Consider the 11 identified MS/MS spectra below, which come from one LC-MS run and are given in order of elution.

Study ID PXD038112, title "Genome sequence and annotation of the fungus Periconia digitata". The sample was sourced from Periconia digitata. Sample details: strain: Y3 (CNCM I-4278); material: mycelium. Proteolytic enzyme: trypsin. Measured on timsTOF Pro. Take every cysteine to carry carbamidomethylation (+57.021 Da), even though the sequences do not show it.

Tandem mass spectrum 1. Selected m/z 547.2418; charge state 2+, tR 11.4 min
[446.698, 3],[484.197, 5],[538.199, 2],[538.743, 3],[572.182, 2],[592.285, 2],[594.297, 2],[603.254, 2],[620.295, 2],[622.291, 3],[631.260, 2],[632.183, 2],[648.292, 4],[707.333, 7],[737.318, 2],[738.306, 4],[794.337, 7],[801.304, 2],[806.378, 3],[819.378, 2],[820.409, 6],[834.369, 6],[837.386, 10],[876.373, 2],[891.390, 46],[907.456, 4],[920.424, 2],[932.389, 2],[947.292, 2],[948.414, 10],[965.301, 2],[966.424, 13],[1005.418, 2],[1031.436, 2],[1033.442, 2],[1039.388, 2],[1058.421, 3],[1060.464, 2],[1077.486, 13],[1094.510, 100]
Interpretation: TTPGDGFENR (0.90)
Protein: N-acetylgalactosaminide beta-1,3-galactosyltransferase (PDIGIT_LOCUS5380, A0A9W4XHZ9) | Protein positions: 253-262 | Residues whose order the peaks leave open: G6-R10
What each peak is: 622.291 [y5], 737.318 [y6], 794.337 [y7], 891.390 [y8], 538.743 [precursor-NH3++]

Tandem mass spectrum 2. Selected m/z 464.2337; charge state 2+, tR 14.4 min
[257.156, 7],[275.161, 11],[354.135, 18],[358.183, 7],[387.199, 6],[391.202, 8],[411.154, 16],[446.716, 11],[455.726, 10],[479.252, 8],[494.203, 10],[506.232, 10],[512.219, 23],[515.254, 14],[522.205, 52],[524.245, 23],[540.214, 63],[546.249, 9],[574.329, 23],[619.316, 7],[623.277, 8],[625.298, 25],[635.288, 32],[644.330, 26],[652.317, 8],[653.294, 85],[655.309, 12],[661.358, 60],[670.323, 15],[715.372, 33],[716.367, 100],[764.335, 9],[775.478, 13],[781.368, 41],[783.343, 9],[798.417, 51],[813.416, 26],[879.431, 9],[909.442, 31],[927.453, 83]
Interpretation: [+42.0106]-SHSWLQK (0.99)
Protein: Uncharacterized protein (PDIGIT_LOCUS184, A0A9W4XFZ5) | Protein positions: 2-8 | Residues whose order the peaks leave open: Q6-K7
What each peak is: 574.329 [y4], 661.358 [y5], 798.417 [y6], 354.135 [b3], 540.214 [b4], 653.294 [b5], 257.156 [y2-H2O], 644.330 [y5-NH3], 391.202 [y6-NH3++], 522.205 [b4-H2O], 635.288 [b5-H2O], 764.335 [b6-NH3], 512.219 [a4], 625.298 [a5], 455.726 [precursor-NH3++], 927.453 [precursor], 387.199 [internal SWL], 515.254 [internal SWLQ]

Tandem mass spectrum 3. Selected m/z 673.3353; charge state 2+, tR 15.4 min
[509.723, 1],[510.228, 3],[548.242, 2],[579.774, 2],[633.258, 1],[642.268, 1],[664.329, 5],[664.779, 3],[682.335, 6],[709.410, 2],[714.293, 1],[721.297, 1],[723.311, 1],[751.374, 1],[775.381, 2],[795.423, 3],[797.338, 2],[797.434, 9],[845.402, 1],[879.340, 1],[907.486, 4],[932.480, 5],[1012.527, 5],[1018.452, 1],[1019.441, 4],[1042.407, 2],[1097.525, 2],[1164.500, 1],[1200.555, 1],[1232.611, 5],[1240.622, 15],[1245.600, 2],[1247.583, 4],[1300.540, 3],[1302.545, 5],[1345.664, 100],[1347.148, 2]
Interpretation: IGNEHISFETAK (0.90)
Protein: Mago nashi (PDIGIT_LOCUS932, A0A9W4U2M0) | Protein positions: 101-112 | Residues whose order the peaks leave open: G2-E4, F8-K12
What each peak is: 682.335 [y6], 795.423 [y7], 932.480 [y8], 1232.611 [y11], 664.329 [b6], 751.374 [b7], 579.774 [y10-NH3++], 1345.664 [precursor]

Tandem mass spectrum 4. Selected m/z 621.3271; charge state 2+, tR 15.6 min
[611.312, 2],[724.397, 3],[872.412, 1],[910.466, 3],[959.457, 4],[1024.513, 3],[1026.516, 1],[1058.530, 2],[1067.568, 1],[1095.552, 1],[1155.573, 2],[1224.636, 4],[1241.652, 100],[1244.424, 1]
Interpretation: VERPEIWNAK (0.90)
Protein: Branched-chain amino acid aminotransferase II (PDIGIT_LOCUS14873, A0A9W4XS83) | Protein positions: 350-359 | Residues whose order the peaks leave open: V1-E5
What each peak is: 611.312 [b5], 724.397 [b6], 910.466 [b7], 1024.513 [b8], 1095.552 [b9], 1241.652 [precursor]

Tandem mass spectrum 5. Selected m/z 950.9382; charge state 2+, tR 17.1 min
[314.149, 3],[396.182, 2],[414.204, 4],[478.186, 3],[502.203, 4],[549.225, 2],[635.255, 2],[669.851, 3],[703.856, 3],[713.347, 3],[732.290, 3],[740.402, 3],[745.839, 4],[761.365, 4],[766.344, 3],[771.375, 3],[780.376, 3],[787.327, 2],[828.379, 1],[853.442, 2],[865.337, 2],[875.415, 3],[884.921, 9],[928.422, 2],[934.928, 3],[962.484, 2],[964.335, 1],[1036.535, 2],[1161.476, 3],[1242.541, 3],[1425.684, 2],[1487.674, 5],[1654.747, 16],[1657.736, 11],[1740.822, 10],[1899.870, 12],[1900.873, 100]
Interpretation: ENVAPTKPAQETSADDLD (0.90)
Protein: CRAL-TRIO domain-containing protein (PDIGIT_LOCUS11619, A0A9W4UM46) | Protein positions: 589-606 | Residues whose order the peaks leave open: E1-A4, P5-K7, P8-Q10, E11-T12, S13-D16, L17-D18
What each peak is: 635.255 [y6], 865.337 [y8], 1161.476 [y11], 1487.674 [y14], 414.204 [b4], 740.402 [b7], 1036.535 [b10], 1654.747 [b16], 396.182 [b4-H2O], 703.856 [b14-H2O++], 761.365 [b15-H2O++], 875.415 [b17-H2O++], 1900.873 [precursor]

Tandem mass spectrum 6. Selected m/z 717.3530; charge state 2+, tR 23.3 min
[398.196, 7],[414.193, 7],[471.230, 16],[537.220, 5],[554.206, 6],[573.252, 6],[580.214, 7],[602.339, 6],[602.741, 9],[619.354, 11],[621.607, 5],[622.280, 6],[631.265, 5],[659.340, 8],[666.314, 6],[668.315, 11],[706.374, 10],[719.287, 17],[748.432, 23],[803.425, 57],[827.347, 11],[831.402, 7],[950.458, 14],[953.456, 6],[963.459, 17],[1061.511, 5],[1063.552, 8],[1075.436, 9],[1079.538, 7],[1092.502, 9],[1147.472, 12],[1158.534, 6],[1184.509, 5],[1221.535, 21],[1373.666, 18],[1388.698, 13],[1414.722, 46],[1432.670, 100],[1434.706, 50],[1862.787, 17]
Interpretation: VIEECPSPFVEK (0.99)
Protein: Urea carboxylase (PDIGIT_LOCUS2884, A0A9W4XIL8) | Protein positions: 237-248 | Residues whose order the peaks leave open: V1-I2, P8-V10, E11-K12
What each peak is: 619.354 [y5], 706.374 [y6], 803.425 [y7], 963.459 [y8], 1092.502 [y9], 1221.535 [y10], 631.265 [b5], 1158.534 [b10]

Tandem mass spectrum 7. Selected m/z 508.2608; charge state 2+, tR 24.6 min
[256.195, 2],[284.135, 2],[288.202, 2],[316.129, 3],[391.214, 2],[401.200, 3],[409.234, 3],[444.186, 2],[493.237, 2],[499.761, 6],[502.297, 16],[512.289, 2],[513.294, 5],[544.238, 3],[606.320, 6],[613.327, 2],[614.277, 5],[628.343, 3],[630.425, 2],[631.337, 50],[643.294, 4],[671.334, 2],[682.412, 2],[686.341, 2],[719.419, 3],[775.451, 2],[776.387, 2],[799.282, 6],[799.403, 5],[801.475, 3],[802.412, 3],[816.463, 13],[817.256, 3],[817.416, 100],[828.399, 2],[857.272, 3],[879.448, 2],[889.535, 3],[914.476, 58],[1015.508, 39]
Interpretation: TPWEEVVR (0.99)
Protein: NAD-dependent epimerase/dehydratase domain-containing protein (PDIGIT_LOCUS388, A0A9W4U1N1) | Protein positions: 89-96 | Residues whose order the peaks leave open: E5-R8
What each peak is: 502.297 [y4], 631.337 [y5], 817.416 [y6], 914.476 [y7], 613.327 [y5-H2O], 799.403 [y6-H2O], 316.129 [internal WE], 544.238 [internal WEEV]

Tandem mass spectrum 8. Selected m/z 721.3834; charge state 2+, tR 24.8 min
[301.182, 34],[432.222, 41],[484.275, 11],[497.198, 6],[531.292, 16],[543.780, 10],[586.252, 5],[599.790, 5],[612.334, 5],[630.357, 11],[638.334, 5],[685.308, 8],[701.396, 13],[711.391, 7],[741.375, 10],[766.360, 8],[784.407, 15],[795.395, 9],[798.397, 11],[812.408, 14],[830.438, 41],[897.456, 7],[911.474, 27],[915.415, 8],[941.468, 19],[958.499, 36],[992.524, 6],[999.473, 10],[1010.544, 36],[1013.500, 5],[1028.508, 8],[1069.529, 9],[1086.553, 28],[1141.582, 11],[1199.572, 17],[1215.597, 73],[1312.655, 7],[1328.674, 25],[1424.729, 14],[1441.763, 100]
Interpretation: ILEQQEAVVMPGK (0.99)
Protein: RNA polymerase II degradation factor 1 (PDIGIT_LOCUS13445, A0A9W4UQK3) | Protein positions: 392-404 | Residues whose order the peaks leave open: P11-K13
What each peak is: 301.182 [y3], 432.222 [y4], 531.292 [y5], 630.357 [y6], 701.396 [y7], 830.438 [y8], 958.499 [y9], 1086.553 [y10], 543.780 [y10++], 1215.597 [y11], 1328.674 [y12], 484.275 [b4], 612.334 [b5], 741.375 [b6], 812.408 [b7], 911.474 [b8], 1010.544 [b9], 1141.582 [b10], 941.468 [y9-NH3], 1069.529 [y10-NH3], 599.790 [y11-NH3++], 992.524 [b9-H2O], 1441.763 [precursor]

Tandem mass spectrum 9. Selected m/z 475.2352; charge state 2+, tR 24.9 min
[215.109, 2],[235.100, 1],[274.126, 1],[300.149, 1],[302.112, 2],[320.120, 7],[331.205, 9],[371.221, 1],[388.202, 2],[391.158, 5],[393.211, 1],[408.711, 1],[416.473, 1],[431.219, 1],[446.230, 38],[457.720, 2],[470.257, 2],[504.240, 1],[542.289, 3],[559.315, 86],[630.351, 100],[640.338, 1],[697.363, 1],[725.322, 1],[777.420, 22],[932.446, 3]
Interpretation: GDFALDVGR (0.99)
Protein: Nucleoside diphosphate kinase (PDIGIT_LOCUS3089, A0A9W4U7X8) | Protein positions: 138-146 | Residues whose order the peaks leave open: G1-D2, V7-R9
What each peak is: 331.205 [y3], 446.230 [y4], 559.315 [y5], 630.351 [y6], 777.420 [y7], 320.120 [b3], 391.158 [b4], 504.240 [b5], 215.109 [y4-NH3++], 542.289 [y5-NH3], 302.112 [b3-H2O]

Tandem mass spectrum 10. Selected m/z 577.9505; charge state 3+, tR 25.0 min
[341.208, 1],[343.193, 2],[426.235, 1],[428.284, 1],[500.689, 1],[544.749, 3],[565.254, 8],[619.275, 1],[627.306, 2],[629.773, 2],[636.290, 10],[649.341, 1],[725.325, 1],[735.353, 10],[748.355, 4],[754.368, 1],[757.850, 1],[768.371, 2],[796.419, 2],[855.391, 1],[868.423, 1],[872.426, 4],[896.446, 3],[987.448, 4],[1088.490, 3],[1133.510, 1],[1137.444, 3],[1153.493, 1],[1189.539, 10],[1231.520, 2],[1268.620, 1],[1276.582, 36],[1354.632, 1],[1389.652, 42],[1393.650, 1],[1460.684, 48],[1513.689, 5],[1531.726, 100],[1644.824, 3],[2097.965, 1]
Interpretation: SLAALSTTDHVAMMQR (0.99)
Protein: Amine oxidase domain-containing protein (PDIGIT_LOCUS4930, A0A9W4XT58) | Protein positions: 554-569 | Residues whose order the peaks leave open: M13-R16
What each peak is: 565.254 [y4], 636.290 [y5], 735.353 [y6], 872.426 [y7], 987.448 [y8], 1088.490 [y9], 544.749 [y9++], 1189.539 [y10], 1276.582 [y11], 1389.652 [y12], 1460.684 [y13], 1531.726 [y14], 1644.824 [y15], 343.193 [b4], 619.275 [y5-NH3], 855.391 [y7-NH3], 629.773 [y11-H2O++], 1513.689 [y14-H2O], 757.850 [y14-NH3++]

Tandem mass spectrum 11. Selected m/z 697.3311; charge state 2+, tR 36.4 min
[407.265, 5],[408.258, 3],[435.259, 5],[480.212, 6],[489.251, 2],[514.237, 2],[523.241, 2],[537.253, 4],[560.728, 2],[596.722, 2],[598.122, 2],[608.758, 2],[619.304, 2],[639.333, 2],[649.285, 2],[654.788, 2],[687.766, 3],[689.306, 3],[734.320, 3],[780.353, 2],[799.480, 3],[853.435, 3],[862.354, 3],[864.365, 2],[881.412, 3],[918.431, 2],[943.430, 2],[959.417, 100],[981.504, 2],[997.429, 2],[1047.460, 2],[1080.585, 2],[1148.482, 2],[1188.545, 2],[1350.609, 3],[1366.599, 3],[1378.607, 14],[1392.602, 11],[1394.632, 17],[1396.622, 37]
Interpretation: [-17.0265]-QPLLPEDEWQR (0.85)
Protein: Eukaryotic translation initiation factor 3 subunit H (PDIGIT_LOCUS1080, A0A9W4U2Z4) | Protein positions: 310-320 | Residues whose order the peaks leave open: Q1-L4, E6-E8, W9-R11
What each peak is: 489.251 [y3], 862.354 [y6], 959.417 [y7], 480.212 [y7++], 435.259 [b4], 407.265 [a4]